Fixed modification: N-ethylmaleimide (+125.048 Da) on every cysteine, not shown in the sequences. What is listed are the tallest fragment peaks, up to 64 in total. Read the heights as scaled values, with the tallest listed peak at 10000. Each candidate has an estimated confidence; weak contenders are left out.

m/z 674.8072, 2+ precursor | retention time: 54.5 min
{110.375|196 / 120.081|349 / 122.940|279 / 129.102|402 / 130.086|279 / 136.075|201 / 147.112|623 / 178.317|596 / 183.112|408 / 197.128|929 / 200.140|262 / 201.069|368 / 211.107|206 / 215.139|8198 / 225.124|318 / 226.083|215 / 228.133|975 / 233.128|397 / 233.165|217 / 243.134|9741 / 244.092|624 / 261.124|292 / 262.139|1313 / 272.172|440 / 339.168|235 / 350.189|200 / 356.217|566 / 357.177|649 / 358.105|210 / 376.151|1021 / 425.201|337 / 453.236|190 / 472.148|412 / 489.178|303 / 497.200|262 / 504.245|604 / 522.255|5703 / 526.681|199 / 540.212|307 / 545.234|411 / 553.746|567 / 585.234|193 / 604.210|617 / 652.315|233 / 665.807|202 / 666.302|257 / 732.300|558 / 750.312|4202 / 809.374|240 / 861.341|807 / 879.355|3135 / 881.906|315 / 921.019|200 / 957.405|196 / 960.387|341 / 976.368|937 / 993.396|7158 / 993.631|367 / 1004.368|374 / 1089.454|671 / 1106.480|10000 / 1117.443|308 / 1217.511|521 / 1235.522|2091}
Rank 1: LELNECPYDK
Probability: 0.99
Chemical formula: C59H89N13O21S; Explained intensity: 90%; Backbone bonds with an ion: 9 of 9; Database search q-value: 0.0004; Observed mass: 1347.600 Da
Peak labels: 1106.480 y8, 243.134 b2, 215.139 a2, 993.396 y7, 522.255 y4, 750.312 y5, 879.355 y6, 1235.522 y9, 262.139 y2, 376.151 internal PYD, 228.133 internal LN, 976.368 y7-NH3, 861.341 y6-H2O, 1089.454 y8-NH3, 357.177 internal ELN, 244.092 internal NE, 147.112 y1, 604.210 internal CPYD, 504.245 y4-H2O, 553.746 y8 2+, 356.217 b3, 732.300 y5-H2O, 1217.511 y9-H2O, 472.148 internal NEC, 545.234 y8-NH3 2+, 129.102 y1-H2O, 233.128 internal PY-CO, 425.201 y3, 225.124 b2-H2O, 489.178 internal CPY, 261.124 internal PY, 130.086 y1-NH3, 200.140 internal LN-CO, 497.200 y7 2+, 339.168 internal ELN-H2O, 226.083 internal NE-H2O, 358.105 internal EC, 665.807 parent-H2O 2+, 136.075 immonium Y, 585.234 internal LNEC, 453.236 b4-NH3

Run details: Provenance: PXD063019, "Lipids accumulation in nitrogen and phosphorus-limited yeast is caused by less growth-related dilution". Species in the dataset: Yarrowia lipolytica and Rhodotorula toruloides. Experimental condition: strain: IFO0880; material: cells; method: label-free data-dependent acquisition, Orbitrap Fusion Lumos. Proteins were subjected to digestion with trypsin. How were the ions fragmented? By HCD.